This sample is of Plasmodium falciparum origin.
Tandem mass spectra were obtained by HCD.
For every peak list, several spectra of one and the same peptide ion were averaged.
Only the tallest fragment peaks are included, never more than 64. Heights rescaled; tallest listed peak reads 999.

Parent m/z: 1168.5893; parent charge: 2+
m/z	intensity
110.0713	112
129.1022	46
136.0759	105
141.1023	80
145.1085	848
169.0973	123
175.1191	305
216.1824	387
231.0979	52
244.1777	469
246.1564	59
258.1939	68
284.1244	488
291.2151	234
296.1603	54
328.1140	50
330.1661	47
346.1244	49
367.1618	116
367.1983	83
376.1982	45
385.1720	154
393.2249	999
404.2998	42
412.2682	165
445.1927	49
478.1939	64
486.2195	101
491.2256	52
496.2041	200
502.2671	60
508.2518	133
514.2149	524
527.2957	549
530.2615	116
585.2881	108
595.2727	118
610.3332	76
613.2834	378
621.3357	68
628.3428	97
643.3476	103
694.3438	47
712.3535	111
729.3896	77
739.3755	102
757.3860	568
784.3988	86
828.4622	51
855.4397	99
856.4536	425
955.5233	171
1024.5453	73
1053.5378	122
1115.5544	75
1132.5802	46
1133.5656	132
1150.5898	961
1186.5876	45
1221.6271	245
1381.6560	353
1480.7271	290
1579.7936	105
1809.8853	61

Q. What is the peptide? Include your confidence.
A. [iTRAQ4plex]-VPADTEVVC[Carbamidomethyl]APPTAYIDFAR [very strong, 99%]

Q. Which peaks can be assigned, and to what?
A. {"393.2249": "y3", "1150.5898": "y10", "145.1085": "tag ion", "757.3860": "b6", "527.2957": "b4", "514.2149": "internal-PADTE", "284.1244": "internal-PAD", "244.1777": "b1", "856.4536": "b7", "216.1824": "a1", "613.2834": "internal-PADTEV", "1381.6560": "y12", "175.1191": "y1", "1480.7271": "y13", "1221.6271": "y11", "955.5233": "b8", "412.2682": "b3", "385.1720": "internal-PADT", "508.2518": "y4", "1133.5656": "y10-NH3", "169.0973": "internal-PA", "1053.5378": "y9", "530.2615": "internal-PPTAY", "136.0759": "immonium Y", "1579.7936": "y14", "643.3476": "internal-PPTAYI", "739.3755": "b6-H2O", "855.4397": "y7", "628.3428": "b5", "784.3988": "y6", "367.1983": "internal-APPT", "141.1023": "internal-PA-CO", "729.3896": "a6", "610.3332": "b5-H2O", "1115.5544": "b9", "621.3357": "y5", "1809.8853": "y16", "246.1564": "y2", "296.1603": "internal-PPT", "231.0979": "internal-TE", "491.2256": "y4-NH3", "828.4622": "a7", "328.1140": "internal-DTE-H2O", "346.1244": "internal-DTE", "445.1927": "internal-DTEV", "330.1661": "internal-TEV", "1132.5802": "y10-H2O", "376.1982": "y3-NH3", "1186.5876": "b10"}

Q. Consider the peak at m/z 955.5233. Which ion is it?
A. m/z 955.5233 corresponds to b8, i.e. the first 8 residues (VPADTEVV), charge 1+.

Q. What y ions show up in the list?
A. y1, y2, y3, y4, y5, y6, y7, y9, y10, y11, y12, y13, y14 and y16.

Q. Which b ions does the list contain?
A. b1, b3, b4, b5, b6, b7, b8, b9 and b10.